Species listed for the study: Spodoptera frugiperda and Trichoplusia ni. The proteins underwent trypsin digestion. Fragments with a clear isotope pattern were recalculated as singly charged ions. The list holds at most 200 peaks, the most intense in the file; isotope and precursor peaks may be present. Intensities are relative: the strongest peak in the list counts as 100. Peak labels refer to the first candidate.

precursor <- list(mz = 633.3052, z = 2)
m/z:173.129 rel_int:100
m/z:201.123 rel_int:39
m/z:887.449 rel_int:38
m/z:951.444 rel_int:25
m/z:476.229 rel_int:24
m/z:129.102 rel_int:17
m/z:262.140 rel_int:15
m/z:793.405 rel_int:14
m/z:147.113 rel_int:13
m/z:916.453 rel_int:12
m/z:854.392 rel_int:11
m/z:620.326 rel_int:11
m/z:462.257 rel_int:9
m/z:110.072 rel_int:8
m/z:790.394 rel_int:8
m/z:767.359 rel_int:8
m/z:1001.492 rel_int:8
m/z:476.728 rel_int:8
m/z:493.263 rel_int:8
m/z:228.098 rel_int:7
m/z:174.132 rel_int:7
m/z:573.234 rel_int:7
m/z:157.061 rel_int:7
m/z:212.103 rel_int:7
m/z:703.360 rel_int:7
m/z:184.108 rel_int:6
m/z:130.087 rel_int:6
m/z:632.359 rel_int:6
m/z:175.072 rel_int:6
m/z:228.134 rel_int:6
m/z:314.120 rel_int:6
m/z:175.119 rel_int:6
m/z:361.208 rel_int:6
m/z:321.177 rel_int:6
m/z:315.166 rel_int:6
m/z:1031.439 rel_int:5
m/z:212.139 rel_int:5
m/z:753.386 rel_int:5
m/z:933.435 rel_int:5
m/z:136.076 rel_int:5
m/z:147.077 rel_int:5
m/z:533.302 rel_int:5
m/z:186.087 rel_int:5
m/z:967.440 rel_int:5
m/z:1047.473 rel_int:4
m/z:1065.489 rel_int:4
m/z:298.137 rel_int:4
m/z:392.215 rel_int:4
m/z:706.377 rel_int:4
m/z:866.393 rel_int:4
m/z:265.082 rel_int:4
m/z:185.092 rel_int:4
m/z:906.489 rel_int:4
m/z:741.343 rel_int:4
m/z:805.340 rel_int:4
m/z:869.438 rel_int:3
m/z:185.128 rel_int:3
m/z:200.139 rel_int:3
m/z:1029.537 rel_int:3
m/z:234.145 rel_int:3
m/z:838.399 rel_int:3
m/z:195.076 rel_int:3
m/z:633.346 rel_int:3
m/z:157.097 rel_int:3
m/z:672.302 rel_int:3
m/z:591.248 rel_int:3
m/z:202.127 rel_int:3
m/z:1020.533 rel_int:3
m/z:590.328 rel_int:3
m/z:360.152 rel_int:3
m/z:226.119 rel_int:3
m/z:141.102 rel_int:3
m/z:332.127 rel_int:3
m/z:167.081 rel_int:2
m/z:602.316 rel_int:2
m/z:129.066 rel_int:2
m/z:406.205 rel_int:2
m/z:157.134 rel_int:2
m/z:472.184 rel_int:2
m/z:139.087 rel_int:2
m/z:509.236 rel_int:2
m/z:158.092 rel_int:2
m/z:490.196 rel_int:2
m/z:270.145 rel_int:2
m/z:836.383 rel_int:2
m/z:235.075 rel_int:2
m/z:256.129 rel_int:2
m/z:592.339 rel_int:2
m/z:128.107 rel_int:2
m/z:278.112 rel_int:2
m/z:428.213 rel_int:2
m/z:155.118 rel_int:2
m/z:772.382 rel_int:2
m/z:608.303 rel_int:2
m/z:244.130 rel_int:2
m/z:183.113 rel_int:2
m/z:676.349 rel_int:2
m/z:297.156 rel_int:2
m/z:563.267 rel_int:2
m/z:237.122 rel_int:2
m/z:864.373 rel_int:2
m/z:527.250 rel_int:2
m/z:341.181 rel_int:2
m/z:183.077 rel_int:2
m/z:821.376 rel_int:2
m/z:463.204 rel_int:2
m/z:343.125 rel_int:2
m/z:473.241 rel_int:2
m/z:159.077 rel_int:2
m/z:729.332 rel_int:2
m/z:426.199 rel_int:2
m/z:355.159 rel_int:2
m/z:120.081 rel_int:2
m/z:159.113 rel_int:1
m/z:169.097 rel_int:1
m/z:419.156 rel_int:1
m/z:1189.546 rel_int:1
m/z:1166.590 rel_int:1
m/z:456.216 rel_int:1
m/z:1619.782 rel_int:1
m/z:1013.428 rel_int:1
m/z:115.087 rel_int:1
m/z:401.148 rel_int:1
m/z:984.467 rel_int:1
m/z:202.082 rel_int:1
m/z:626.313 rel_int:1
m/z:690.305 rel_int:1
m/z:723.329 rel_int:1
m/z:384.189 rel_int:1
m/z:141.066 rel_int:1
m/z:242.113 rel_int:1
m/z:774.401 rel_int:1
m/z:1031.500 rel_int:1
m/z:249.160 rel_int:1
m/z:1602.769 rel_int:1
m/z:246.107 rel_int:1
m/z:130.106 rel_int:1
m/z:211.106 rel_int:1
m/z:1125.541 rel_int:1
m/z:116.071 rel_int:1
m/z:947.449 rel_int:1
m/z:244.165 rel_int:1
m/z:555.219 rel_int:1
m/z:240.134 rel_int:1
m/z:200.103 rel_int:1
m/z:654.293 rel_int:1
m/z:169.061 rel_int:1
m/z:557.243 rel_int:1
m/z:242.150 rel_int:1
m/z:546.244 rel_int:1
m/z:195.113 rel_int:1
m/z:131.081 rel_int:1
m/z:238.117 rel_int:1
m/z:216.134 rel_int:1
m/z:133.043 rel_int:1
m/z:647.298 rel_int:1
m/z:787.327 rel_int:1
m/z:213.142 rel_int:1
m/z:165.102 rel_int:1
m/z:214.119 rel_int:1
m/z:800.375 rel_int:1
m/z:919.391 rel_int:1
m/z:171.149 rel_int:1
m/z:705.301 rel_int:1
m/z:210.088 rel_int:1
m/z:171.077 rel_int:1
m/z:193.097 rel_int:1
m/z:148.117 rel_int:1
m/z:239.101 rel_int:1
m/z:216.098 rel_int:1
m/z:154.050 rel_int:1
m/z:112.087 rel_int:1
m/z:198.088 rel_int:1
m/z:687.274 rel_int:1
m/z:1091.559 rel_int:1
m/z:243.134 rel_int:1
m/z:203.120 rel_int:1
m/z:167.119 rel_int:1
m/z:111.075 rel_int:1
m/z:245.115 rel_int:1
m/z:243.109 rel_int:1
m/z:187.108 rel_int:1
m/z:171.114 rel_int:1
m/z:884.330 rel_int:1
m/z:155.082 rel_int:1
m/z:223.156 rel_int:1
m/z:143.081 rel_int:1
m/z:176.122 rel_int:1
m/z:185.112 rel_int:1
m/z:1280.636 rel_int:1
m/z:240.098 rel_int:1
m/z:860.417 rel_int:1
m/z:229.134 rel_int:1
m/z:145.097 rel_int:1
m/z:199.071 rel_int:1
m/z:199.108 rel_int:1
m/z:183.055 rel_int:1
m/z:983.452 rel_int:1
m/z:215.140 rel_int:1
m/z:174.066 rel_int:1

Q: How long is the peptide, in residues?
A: Length: 12 residues.

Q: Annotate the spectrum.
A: 147.113 -> y1 +K, 262.140 -> y2 +D, 361.208 -> y3 +V, 462.257 -> y4 +T, 620.326 -> y6 +SA, 767.359 -> y7 +M[Oxidation], 854.392 -> y8 +S, 951.444 -> y9 +P, 476.229 -> y9(2+), 1065.489 -> y10 +N, 201.123 -> b2 +SL, 315.166 -> b3 +N, 129.102 -> y1-H2O, 130.087 -> y1-NH3, 244.130 -> y2-H2O, 245.115 -> y2-NH3, 602.316 -> y6-H2O, 703.360 -> y7-CH4SO, 790.394 -> y8-CH4SO, 836.383 -> y8-H2O, 887.449 -> y9-CH4SO, 933.435 -> y9-H2O, 1001.492 -> y10-CH4SO, 1047.473 -> y10-H2O, 183.113 -> b2-H2O, 297.156 -> b3-H2O, 298.137 -> b3-NH3, 787.327 -> b8-NH3, 173.129 -> a2, 131.081 -> internal SA-CO, 141.066 -> internal SA-H2O, 157.097 -> internal PS-CO, 159.077 -> internal SA, 167.081 -> internal PS-H2O, 184.108 -> internal NP-CO, 185.092 -> internal PS, 200.139 -> internal LN-CO, 212.103 -> internal NP, 228.134 -> internal LN, 235.075 -> internal SM[Oxidation], 332.127 -> internal PSM[Oxidation], 419.156 -> internal PSM[Oxidation]S, 490.196 -> internal PSM[Oxidation]SA, 591.248 -> internal PSM[Oxidation]SAT, 130.106 -> y1-H2O isotope, 148.117 -> y1 isotope, 174.132 -> a2 isotope, 185.112 -> internal NP-CO isotope, 202.127 -> b2 isotope, 476.728 -> y9(2+) isotope

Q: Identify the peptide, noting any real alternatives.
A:
1. SLNPSM[Oxidation]SATVDK - high, 99%

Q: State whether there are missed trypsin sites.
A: No site was missed.

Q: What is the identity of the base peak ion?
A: The ion at m/z 173.129 is a2, corresponding to the first 2 residues (SL), charge 1+, minus CO.

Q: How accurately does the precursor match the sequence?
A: The error is -0.8 ppm, given a calculated m/z of 633.3057.